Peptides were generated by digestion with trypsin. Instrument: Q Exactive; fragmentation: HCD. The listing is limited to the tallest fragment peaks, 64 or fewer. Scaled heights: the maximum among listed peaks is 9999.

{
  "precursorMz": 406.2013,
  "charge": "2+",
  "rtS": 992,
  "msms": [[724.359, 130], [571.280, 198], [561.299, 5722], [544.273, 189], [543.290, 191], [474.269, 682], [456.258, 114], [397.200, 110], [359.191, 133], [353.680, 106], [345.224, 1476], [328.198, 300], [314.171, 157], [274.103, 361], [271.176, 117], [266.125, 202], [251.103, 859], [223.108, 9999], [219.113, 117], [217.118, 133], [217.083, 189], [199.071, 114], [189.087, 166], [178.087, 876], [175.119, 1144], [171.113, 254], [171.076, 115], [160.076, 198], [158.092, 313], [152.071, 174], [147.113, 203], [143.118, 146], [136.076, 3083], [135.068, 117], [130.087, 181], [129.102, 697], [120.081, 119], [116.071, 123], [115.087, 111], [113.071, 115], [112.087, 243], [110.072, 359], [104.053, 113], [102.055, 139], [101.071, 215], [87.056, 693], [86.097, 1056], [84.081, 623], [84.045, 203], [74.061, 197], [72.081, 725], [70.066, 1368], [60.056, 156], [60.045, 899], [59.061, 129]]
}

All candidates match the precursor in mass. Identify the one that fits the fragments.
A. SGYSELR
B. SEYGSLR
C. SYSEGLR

C

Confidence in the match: 0.99
Annotated peaks: 175.119 y1, 345.224 y3, 474.269 y4, 561.299 y5, 724.359 y6, 251.103 b2, 158.092 y1-NH3, 271.176 y2-NH3, 328.198 y3-NH3, 456.258 y4-H2O, 543.290 y5-H2O, 544.273 y5-NH3, 353.680 y6-H2O 2+, 60.045 a1, 223.108 a2, 397.200 prec-H2O 2+, 143.118 internal GL-CO, 171.113 internal GL, 189.087 internal SE-CO, 199.071 internal SE-H2O, 217.083 internal SE, 274.103 internal SEG, 84.045 immonium E-H2O, 86.097 immonium L/I, 102.055 immonium E, 112.087 immonium R-NH3, 136.076 immonium Y